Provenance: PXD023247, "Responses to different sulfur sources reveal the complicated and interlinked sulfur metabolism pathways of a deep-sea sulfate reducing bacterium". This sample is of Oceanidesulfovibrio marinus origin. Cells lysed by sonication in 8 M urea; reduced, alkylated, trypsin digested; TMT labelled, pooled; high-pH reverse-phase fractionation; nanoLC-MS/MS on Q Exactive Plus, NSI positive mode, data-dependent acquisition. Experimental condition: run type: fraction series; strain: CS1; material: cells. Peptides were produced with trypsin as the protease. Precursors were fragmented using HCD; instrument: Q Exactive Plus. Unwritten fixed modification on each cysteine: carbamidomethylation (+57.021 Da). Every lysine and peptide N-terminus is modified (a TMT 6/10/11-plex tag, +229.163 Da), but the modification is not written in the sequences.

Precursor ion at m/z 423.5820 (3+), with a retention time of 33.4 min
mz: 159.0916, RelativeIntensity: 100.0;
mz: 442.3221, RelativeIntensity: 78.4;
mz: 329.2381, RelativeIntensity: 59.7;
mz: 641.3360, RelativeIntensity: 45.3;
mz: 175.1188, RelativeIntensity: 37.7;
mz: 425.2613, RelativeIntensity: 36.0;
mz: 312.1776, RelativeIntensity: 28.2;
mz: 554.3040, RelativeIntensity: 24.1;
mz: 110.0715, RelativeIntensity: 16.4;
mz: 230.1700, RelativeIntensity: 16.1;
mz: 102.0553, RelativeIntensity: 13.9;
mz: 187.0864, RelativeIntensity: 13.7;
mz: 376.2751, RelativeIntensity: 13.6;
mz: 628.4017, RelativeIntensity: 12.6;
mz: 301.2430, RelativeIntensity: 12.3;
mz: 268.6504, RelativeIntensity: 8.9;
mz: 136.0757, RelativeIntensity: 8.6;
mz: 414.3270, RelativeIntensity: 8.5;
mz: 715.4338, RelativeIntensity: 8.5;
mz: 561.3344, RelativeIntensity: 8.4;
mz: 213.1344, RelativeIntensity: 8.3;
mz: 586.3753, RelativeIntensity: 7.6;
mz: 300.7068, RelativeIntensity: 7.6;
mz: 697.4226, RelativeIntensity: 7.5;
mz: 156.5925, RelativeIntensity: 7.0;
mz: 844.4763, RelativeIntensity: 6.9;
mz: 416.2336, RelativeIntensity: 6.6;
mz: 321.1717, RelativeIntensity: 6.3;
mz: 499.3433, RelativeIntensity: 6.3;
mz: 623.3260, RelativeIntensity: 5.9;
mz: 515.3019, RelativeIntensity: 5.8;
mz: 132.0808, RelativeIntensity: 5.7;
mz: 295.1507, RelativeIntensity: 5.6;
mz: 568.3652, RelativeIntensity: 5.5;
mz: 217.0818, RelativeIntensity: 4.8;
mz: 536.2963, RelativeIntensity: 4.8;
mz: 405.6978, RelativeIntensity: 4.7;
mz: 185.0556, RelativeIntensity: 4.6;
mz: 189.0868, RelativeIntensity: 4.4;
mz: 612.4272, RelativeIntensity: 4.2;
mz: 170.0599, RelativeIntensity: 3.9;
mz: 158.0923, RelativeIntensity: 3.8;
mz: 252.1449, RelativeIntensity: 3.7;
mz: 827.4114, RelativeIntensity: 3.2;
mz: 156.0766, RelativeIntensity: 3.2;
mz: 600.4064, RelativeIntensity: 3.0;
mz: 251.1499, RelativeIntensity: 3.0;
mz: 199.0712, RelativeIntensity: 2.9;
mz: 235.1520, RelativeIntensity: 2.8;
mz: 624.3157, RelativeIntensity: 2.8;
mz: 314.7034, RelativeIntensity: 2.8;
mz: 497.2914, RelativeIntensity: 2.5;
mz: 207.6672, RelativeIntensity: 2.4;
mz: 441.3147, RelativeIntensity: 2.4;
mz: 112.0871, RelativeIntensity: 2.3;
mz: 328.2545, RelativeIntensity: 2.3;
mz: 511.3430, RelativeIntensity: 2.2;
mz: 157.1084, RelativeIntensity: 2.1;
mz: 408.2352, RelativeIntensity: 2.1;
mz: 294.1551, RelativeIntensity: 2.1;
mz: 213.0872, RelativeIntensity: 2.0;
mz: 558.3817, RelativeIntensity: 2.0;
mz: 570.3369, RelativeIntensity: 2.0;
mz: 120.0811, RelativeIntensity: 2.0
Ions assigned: 175.12 = y1 +R, 312.18 = y2 +H, 156.59 = y2++, 425.26 = y3 +L, 213.13 = y3++, 554.30 = y4 +E, 641.34 = y5 +S, 321.17 = y5++, 827.41 = y6 +W, 329.24 = b1 +V, 442.32 = b2 +I, 628.40 = b3 +W, 715.43 = b4 +S, 844.48 = b5 +E, 157.11 = y1-H2O, 158.09 = y1-NH3, 295.15 = y2-NH3, 408.24 = y3-NH3, 536.30 = y4-H2O, 268.65 = y4-H2O++, 623.33 = y5-H2O, 624.32 = y5-NH3, 405.70 = y6-NH3++, 697.42 = b4-H2O, 301.24 = a1, 414.33 = a2, 600.41 = a3, 189.09 = internal-SE-CO, 199.07 = internal-SE-H2O, 217.08 = internal-SE, 251.15 = internal-LH, 102.06 = Imm-E, 110.07 = Imm-H, 112.09 = Imm-R-NH3, 159.09 = Imm-W, 230.17 = whole tag
What it could be:
1) VIWSELHR, 99%
Chemical formula: C56[13C]4H94N15[15N]O14
Calculated mass: 1267.7240 Da
Backbone bonds with an ion: 7 of 7
Precursor neutral mass: 1267.724 Da
Residues the ladder does not order: none